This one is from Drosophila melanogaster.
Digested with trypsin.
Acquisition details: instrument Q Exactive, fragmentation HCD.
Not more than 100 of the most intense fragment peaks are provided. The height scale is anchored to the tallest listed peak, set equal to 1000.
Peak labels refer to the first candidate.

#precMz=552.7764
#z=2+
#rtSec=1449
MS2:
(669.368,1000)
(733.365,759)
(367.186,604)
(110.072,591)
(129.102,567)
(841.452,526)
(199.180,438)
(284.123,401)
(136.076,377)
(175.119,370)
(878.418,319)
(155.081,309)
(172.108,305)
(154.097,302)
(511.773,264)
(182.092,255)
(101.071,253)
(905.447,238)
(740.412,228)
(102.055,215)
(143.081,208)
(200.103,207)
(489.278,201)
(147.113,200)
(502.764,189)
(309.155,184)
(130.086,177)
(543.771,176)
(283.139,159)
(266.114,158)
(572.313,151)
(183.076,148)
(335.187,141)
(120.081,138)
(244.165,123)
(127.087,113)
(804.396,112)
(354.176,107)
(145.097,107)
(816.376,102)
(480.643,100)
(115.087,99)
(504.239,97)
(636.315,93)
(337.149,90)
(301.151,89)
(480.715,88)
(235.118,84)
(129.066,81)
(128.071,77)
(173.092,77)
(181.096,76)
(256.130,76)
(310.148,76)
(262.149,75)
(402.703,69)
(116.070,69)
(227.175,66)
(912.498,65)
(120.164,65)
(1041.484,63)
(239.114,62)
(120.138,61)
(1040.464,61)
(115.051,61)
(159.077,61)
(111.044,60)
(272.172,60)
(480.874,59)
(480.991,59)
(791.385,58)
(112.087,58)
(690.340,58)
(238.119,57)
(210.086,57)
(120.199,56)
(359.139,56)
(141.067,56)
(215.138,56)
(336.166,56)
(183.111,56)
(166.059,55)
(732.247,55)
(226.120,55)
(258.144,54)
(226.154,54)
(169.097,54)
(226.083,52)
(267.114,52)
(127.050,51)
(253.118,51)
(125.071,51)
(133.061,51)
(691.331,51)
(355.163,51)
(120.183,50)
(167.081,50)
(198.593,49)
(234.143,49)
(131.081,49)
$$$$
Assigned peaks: y1 +R (175.119) | y2 +S (262.149) | y4 +NL (489.278) | y5 +M[Oxidation] (636.315) | y6 +P (733.365) | y6 2+ (367.186) | y7 +A (804.396) | y7 2+ (402.703) | y8 +T (905.447) | b2 +QA (200.103) | b3 +T (301.151) | y5-CH4SO (572.313) | y5-NH3 2+ (310.148) | y6-CH4SO (669.368) | y6-CH4SO 2+ (335.187) | y8-CH4SO (841.452) | b2-H2O (182.092) | b2-NH3 (183.076) | b3-H2O (283.139) | b3-NH3 (284.123) | b4-H2O (354.176) | b4-NH3 (355.163) | a1 (101.071) | a2 (172.108) | precursor-H2O 2+ (543.771) | PM[Oxidation]N internal (359.139) | imm(R-NH3) (112.087)
Peptide: QATAPM[Oxidation]NLSR [secure, 99%]
Cleavages seen: 7 of 9; Protein: Kinesin-like protein Klp10A (Klp10A, Q960Z0); Protein's organism: Drosophila melanogaster; Observed mass: 1103.538 Da